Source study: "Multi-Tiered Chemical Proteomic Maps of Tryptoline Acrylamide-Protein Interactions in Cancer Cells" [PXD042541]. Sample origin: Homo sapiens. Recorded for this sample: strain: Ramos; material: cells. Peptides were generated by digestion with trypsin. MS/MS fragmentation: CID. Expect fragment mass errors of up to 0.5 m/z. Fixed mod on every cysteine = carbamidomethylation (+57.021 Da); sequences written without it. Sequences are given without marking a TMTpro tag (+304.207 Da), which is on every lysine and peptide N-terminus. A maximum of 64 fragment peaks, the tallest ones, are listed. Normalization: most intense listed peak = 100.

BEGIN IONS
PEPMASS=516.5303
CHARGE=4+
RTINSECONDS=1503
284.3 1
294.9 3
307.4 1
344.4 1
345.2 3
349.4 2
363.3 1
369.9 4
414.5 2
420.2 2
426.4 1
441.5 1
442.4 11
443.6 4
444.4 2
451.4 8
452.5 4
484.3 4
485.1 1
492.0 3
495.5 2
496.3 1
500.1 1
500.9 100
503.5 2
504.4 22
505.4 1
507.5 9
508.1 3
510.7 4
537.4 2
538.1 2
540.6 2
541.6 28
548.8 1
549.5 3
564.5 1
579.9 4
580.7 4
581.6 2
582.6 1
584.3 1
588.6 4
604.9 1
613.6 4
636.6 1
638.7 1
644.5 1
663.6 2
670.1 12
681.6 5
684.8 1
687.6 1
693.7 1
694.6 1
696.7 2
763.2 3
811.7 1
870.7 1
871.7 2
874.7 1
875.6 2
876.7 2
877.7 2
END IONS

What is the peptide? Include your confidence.
HPWLQDEDMKR
Confidence in the match: 90%

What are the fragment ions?
369.9 [y3²⁺], 442.4 [b1], 492.0 [y5²⁺], 541.6 [b6²⁺ or y10³⁺], 549.5 [y6²⁺], 613.6 [y7²⁺], 670.1 [y8²⁺], 763.2 [y9²⁺]

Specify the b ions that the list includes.
b1.

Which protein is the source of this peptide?
Serine/threonine-protein kinase Chk2 (CHEK2, O96017), residues 483 to 493.

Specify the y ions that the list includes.
y3, y5, y6, y7, y8 and y9.